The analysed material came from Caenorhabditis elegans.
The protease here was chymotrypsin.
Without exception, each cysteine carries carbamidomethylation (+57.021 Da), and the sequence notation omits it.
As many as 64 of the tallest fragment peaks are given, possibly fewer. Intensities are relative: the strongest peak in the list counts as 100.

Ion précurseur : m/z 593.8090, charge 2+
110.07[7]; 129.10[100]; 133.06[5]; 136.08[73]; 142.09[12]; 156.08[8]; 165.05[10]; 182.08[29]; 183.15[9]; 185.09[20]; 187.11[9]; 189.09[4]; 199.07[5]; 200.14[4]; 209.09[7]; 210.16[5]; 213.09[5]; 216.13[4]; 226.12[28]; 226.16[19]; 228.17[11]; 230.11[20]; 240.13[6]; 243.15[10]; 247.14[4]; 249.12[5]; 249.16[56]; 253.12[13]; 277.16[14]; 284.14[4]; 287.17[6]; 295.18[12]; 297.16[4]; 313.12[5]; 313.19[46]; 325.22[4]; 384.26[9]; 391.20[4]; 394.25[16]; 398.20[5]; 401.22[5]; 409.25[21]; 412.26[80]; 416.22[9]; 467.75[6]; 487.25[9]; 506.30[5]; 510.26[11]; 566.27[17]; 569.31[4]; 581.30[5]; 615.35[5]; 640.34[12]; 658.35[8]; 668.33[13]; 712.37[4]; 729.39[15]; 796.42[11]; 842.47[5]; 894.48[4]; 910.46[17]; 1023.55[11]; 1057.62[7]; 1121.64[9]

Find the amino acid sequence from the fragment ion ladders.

Converting the precursor at m/z 593.8090 (2+) to neutral mass gives 1185.603 Da.

Start at 19.018 (water plus a proton) and follow the y series from the C-terminus:
y1 182.08: +163.06 = Y
y2 253.12: +71.04 = A
y4 510.26: +257.14 = possibly E + K, or R + T (order not shown)
y5 581.30: +71.04 = A
y6 668.33: +87.03 = S
y7 796.42: +128.09 = K
y8 910.46: +114.04 = N
y9 1023.55: +113.09 = L/I
Last y ion to whole peptide (MH+): 163.06 = Y

Reading from the N-terminal end, the b series starts at a proton (1.007):
b2 277.16: +276.15 = possibly L/I + Y (order not shown)
b3 391.20: +114.04 = N

Reading, N- to C-terminus: YLNKSA<257.14>AY (unresolved stretches are given as masses). Read L as L or I.

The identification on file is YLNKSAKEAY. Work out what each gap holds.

KE accounts for the 257.14 gap (calc. 257.138).
Its calculated mass is 1185.603 Da, and the precursor gives 1185.603.

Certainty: 99%
Assigned peaks: 136.08 immonium Y | 182.08 y1+ | 249.16 a2+ | 253.12 y2+ | 277.16 b2+ | 287.17 KSA internal | 391.20 b3+ | 401.22 NKSA internal | 416.22 SAKE internal | 467.75 b8++ | 510.26 y4+ | 581.30 y5+ | 668.33 y6+ | 796.42 y7+ | 910.46 y8+ | 1023.55 y9+